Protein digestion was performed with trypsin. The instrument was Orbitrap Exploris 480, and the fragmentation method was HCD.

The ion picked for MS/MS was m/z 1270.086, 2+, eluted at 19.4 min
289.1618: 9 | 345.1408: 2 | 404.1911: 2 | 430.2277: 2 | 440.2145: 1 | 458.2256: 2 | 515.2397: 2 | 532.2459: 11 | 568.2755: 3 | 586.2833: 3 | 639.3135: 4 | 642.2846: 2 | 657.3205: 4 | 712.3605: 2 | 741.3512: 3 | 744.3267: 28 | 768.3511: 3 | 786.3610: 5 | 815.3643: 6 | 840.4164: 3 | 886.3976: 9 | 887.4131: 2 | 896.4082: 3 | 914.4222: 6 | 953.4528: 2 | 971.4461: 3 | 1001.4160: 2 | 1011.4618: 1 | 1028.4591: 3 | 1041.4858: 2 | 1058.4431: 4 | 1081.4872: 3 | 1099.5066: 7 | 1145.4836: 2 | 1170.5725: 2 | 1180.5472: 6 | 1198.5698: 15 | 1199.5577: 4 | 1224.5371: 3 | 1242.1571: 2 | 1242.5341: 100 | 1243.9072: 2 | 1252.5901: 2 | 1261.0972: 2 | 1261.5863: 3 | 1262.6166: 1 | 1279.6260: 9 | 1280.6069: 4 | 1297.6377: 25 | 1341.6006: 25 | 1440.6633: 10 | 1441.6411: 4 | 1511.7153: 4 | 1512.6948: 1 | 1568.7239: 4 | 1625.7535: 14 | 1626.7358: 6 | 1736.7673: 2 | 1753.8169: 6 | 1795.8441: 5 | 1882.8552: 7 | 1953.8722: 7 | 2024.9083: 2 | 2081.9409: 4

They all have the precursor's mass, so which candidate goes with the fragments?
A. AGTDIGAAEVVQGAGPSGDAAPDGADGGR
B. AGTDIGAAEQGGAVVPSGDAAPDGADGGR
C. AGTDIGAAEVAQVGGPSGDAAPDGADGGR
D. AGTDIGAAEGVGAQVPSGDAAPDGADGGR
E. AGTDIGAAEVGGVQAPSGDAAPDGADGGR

Answer: B
For the b and y ions, the match counts are 24 for A, 34 for B, 24 for C, 26 for D and 25 for E.

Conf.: confident
Peak assignments:
| m/z | ion |
|---|---|
| 289.1618 | y3+ |
| 404.1911 | y4+ |
| 532.2459 | y6+ |
| 744.3267 | y8+ |
| 815.3643 | y9+ |
| 886.3976 | y10+ |
| 1001.4160 | y11+ |
| 1058.4431 | y12+ |
| 1145.4836 | y13+ |
| 1242.5341 | y14+ |
| 1341.6006 | y15+ |
| 1440.6633 | y16+ |
| 1511.7153 | y17+ |
| 1568.7239 | y18+ |
| 1625.7535 | y19+ |
| 1753.8169 | y20+ |
| 1882.8552 | y21+ |
| 1953.8722 | y22+ |
| 2024.9083 | y23+ |
| 2081.9409 | y24+ |
| 1041.4858 | y24++ |
| 345.1408 | b4+ |
| 458.2256 | b5+ |
| 515.2397 | b6+ |
| 586.2833 | b7+ |
| 657.3205 | b8+ |
| 786.3610 | b9+ |
| 914.4222 | b10+ |
| 971.4461 | b11+ |
| 1028.4591 | b12+ |
| 1099.5066 | b13+ |
| 1198.5698 | b14+ |
| 1297.6377 | b15+ |
| 1795.8441 | b21+ |
| 1224.5371 | y14-H2O+ |
| 1736.7673 | y20-NH3+ |
| 440.2145 | b5-H2O+ |
| 568.2755 | b7-H2O+ |
| 639.3135 | b8-H2O+ |
| 768.3511 | b9-H2O+ |
| 896.4082 | b10-H2O+ |
| 1081.4872 | b13-H2O+ |
| 1180.5472 | b14-H2O+ |
| 1279.6260 | b15-H2O+ |
| 1280.6069 | b15-NH3+ |
| 430.2277 | a5+ |
| 1170.5725 | a14+ |
| 1261.0972 | prec-H2O++ |
| 1261.5863 | prec-NH3++ |